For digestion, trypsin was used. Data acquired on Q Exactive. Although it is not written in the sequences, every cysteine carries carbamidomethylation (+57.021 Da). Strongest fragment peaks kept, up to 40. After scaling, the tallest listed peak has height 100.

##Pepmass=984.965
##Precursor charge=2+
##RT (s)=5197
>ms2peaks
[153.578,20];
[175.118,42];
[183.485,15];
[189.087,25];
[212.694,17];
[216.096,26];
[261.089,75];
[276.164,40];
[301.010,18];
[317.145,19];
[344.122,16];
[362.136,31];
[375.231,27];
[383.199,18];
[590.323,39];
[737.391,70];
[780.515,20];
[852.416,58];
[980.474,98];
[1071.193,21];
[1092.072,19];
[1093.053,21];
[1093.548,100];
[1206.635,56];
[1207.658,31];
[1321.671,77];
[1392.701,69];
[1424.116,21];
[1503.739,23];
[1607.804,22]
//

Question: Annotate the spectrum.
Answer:
y1 +R 175.118
y2 +T 276.164
y3 +V 375.231
y5 +SQ 590.323
y6 +F 737.391
y7 +D 852.416
y8 +Q 980.474
y9 +L 1093.548
y10 +L 1206.635
y11 +D 1321.671
y12 +A 1392.701
y14 +SQ 1607.804
b2 +ME 261.089
b3 +T 362.136
y13-NH3 1503.739
b3-H2O 344.122
int. TS 189.087
int. SQ 216.096
int. TSQ 317.145

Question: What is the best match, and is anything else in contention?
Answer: METSQADLLQDFSQVTR
Confidence: high
Alternative assignments: none found

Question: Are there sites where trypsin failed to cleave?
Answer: The peptide contains none.

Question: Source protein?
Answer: Uncharacterized protein (NITMOv2_4574, A0A0K2GK18), residues 1 to 17.